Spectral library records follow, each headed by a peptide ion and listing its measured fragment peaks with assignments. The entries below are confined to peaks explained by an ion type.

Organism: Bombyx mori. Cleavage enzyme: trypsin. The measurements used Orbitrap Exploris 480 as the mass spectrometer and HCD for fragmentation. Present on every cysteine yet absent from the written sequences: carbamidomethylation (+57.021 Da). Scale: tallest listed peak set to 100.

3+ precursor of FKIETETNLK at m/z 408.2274
129.102 100 y_1-H2O+
130.087 20 y_1-NH3+
147.113 31 y_1+
242.187 6 y_2-H2O+
260.197 20 y_2+
276.172 15 b_2+
301.173 3 b_5-H2O++
310.176 2 b_5++
327.131 6 internal ETN-H2O
329.184 4 internal TNL
344.183 4 y_6-H2O++
345.142 4 internal ETN
357.214 8 y_3-NH3+
359.208 3 y_9+++
371.240 6 b_3-H2O+
374.240 13 y_3+
389.256 8 b_3+
457.275 2 y_4-H2O+
475.288 37 y_4+
518.297 4 b_4+
529.305 3 y_9-H2O++
538.308 3 y_9++
586.320 15 y_5-H2O+
601.337 5 b_5-H2O+
604.331 16 y_5+
619.348 3 b_5+
687.365 3 y_6-H2O+
705.381 8 y_6+
816.414 7 y_7-H2O+
834.424 6 y_7+
929.489 2 y_8-H2O+
947.517 2 y_8+
Confidence in the match: 99%

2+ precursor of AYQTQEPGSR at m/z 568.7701
136.076 64 immonium Y
155.082 4 internal PG
158.092 7 y_1-NH3+
175.119 31 y_1+
202.120 3 internal QT-CO
207.113 83 a_2+
212.104 8 internal QT-H2O
230.115 10 internal QT
235.108 23 b_2+
258.109 5 internal QE
292.129 9 internal YQ
319.173 5 y_3+
363.167 10 b_3+
399.200 11 y_4-NH3+
416.227 100 y_4+
442.716 33 y_8-H2O++
464.217 5 b_4+
524.248 5 y_9-H2O++
527.259 5 y_5-H2O+
545.270 29 y_5+
560.259 5 p-NH3++
655.316 4 y_6-H2O+
656.302 9 y_6-NH3+
673.330 35 y_6+
774.376 90 y_7+
884.424 12 y_8-H2O+
885.412 25 y_8-NH3+
902.435 46 y_8+
Confidence in the match: 99%

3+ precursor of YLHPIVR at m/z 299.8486
110.071 33 immonium H
112.087 1 immonium R-NH3
129.114 1 immonium R
136.076 88 immonium Y
158.092 2 y_1-NH3+
175.119 16 y_1+
242.666 9 y_4++
249.161 3 a_2+
257.162 4 y_2-NH3+
274.188 12 y_2+
311.196 9 y_5++
367.742 1 y_6++
387.272 9 y_3+
396.203 1 b_3-H2O+
414.212 1 b_3+
467.299 5 y_4-NH3+
484.322 100 y_4+
Confidence in the match: 99%